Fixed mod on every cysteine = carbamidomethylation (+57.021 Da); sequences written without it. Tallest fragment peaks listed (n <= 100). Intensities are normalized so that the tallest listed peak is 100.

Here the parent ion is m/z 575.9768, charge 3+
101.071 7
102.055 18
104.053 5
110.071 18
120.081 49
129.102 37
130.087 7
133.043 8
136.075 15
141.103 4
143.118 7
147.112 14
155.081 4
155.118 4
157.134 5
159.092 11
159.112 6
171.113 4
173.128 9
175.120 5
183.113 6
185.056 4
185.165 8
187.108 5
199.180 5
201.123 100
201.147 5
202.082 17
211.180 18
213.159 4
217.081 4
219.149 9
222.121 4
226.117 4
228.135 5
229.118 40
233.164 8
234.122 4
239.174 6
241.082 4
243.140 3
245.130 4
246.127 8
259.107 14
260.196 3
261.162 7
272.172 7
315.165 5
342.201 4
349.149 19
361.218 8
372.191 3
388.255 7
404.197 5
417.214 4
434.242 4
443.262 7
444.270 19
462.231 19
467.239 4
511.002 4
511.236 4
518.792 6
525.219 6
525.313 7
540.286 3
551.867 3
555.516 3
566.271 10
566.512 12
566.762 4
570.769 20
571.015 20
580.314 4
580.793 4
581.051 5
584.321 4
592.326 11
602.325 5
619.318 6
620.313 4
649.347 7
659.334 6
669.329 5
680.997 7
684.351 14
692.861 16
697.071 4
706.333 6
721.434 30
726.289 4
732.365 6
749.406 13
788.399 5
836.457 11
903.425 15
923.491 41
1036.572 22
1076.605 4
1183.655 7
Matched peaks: 201.123 (a(2)); 120.081 (imm F); 923.491 (y(9)); 229.118 (b(2)); 129.102 (y(1)-H2O); 721.434 (y(7)); 1036.572 (y(10)); 349.149 (int(SNF)); 462.231 (int(ISNF)); 110.071 (imm H); 202.082 (int(SN)); 692.861 (y(13)++); 147.112 (y(1)); 684.351 (y(13)-NH3++); 749.406 (y(14)++); 836.457 (y(8)); 592.326 (y(11)++); 361.218 (y(7)++); 1183.655 (y(11)); 388.255 (y(4)); 525.313 (y(5)); 649.347 (y(12)++); 130.087 (y(1)-NH3); 518.792 (y(10)++); 315.165 (int(ISN)); 342.201 (b(3)); 260.196 (y(2))
Best match: DLISNFLSDPVHGAIK
Probability correct: 99%
Mods: none | Calculated mass: 1724.9097 Da | Precursor error: -0.7 ppm | Backbone bonds with an ion: 12 of 15 | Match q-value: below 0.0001 | Precursor neutral mass: 1724.909 Da

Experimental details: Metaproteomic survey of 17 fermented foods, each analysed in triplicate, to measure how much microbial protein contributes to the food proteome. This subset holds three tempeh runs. Recorded for this sample: material: tempeh; extract: SDS lysate, S-Trap tryptic peptides. The proteins underwent trypsin digestion. Spectra from Orbitrap Exploris 480, fragmentation method HCD.